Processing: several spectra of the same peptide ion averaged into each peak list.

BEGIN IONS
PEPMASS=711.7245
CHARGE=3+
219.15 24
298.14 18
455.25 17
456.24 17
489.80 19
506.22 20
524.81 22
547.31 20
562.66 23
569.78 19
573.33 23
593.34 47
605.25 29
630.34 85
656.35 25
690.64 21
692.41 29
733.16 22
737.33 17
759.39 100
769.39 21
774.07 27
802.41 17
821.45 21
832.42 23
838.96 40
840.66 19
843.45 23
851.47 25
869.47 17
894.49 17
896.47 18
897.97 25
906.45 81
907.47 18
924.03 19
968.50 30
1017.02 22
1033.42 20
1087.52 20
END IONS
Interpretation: VFIVAPESLASLFEGTPSIR (confidence 90%)
Calculated monoisotopic mass: 2132.1518 Da; Cleavages seen: 6 of 19
Annotation: 573.33 [y5], 630.34 [y6], 759.39 [y7], 906.45 [y8], 802.41 [y15 2+], 843.45 [b8], 455.25 [y4-NH3]

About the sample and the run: Taxon: Zea mays. Ion dissociation was performed by CID.